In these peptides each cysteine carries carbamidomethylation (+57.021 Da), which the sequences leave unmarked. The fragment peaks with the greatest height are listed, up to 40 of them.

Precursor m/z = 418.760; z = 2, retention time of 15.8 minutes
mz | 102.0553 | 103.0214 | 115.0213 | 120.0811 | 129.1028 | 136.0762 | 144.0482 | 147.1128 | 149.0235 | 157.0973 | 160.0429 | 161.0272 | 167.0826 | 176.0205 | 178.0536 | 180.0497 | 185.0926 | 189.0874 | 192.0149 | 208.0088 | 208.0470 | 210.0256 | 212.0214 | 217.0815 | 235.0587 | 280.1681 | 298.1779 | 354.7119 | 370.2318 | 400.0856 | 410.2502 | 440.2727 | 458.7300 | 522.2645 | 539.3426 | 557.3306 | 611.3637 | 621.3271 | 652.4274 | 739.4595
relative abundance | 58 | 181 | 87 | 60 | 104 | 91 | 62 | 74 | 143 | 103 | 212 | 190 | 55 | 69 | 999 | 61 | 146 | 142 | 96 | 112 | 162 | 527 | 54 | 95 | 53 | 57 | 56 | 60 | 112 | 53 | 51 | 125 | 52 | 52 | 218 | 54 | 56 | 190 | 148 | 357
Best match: PSIVHRK
Certainty: confident, 99%
Theoretical neutral mass: 835.5028 Da; Neutral mass: 835.505 Da; Cleavage: one end was not made by the enzyme; Order not shown by the fragments: H5-R6
What each peak is:
ion	m/z
y1	147.1128
y3	440.2727
y4	539.3426
y5	652.4274
y6	739.4595
y6(2+)	370.2318
b2	185.0926
b3	298.1779
y1-H2O	129.1028
b2-H2O	167.0826
b3-H2O	280.1681
a2	157.0973
precursor-NH3(2+)	410.2502

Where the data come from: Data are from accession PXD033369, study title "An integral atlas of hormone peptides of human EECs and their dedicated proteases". The sample was taken from Homo sapiens. Human ileum-derived organoids with doxycycline-inducible NEUROG3 were differentiated into enteroendocrine cells to study prohormone processing. CRISPR-Cas9 knockouts of hormone-processing proteases (PCSK1, PCSK2, PCSK1/PCSK2, CPE, CPB1 and others) were compared with parental and wild-type sibling clones by peptidomics of intracellular lysates and stimulated secretomes, in technical triplicates. Conditions of this sample: genotype: wild type. Cleavage enzyme: trypsin. For these measurements the instrument was Orbitrap Exploris 480.